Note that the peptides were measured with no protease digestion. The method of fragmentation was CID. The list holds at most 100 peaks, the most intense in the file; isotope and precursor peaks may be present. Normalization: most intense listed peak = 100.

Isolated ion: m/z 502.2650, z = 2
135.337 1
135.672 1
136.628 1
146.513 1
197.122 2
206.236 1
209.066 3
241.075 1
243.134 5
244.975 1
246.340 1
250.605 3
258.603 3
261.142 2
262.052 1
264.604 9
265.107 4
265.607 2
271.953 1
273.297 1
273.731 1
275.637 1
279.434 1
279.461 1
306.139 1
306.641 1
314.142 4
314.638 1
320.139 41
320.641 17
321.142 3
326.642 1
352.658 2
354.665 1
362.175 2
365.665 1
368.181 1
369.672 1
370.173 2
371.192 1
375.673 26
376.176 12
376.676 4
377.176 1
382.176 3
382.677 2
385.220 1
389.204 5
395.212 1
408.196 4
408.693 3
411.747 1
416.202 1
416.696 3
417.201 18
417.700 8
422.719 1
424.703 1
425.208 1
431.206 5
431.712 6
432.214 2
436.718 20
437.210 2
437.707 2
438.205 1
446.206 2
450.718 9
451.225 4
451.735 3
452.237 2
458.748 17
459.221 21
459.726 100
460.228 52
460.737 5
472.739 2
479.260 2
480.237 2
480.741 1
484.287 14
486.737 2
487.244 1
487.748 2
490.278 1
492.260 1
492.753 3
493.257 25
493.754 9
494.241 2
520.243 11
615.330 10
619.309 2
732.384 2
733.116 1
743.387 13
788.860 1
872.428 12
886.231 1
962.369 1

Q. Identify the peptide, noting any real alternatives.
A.
* DRIVMQEL (99%)

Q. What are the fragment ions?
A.
m/z 261.142: y2
m/z 389.204: y3
m/z 520.243: y4
m/z 619.309: y5
m/z 385.220: b3
m/z 484.287: b4
m/z 615.330: b5
m/z 743.387: b6
m/z 872.428: b7
m/z 436.718: b7(2+)
m/z 243.134: y2-H2O
m/z 371.192: y3-H2O
m/z 493.257: p-H2O(2+)

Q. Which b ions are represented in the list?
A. b3, b4, b5, b6 and b7.

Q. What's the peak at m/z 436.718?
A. m/z 436.718 is b7(2+): the first 7 residues (DRIVMQE), charge 2+.

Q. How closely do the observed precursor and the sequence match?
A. Referenced to the computed m/z of 502.2657, the error is -1.4 ppm.